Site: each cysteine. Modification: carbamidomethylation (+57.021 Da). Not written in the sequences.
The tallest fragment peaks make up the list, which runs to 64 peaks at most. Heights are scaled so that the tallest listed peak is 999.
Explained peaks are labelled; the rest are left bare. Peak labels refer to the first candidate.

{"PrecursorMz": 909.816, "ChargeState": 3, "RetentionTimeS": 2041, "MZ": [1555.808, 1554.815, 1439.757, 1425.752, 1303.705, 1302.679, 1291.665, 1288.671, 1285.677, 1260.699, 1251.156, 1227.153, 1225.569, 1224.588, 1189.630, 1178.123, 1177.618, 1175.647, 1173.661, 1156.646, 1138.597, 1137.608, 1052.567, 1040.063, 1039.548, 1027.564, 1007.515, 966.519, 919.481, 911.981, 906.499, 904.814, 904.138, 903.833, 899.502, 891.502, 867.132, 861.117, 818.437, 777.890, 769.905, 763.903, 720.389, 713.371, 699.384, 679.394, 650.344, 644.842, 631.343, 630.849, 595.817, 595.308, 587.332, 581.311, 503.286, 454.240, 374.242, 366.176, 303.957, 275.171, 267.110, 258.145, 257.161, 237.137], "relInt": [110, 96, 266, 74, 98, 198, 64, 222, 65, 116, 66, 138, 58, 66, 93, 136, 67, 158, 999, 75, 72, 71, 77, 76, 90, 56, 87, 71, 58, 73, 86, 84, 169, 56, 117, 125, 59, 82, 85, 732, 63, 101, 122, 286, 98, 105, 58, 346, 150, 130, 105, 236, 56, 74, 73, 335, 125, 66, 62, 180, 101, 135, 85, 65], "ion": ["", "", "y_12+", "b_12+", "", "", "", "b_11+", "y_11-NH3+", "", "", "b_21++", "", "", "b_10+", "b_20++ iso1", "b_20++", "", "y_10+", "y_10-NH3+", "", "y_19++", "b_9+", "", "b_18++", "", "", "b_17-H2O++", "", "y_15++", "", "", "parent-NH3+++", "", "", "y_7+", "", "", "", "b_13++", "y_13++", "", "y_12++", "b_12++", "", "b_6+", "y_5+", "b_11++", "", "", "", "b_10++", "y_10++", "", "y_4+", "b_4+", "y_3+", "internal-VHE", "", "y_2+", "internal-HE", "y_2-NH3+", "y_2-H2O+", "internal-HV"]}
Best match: RAPEPKPEFHVHEPGKLQFEVQK, almost certain
Mods: none | Formula: C125H191N35O34 | Cleavages seen: 13 of 22 | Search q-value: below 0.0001 | Organism: Mus musculus | Precursor neutral mass: 2726.426 Da

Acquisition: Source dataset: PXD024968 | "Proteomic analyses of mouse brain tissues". The sample originates from Mus musculus. Proteins were proteolysed with trypsin. Peptides were fragmented with HCD and the spectra were recorded on Q Exactive HF.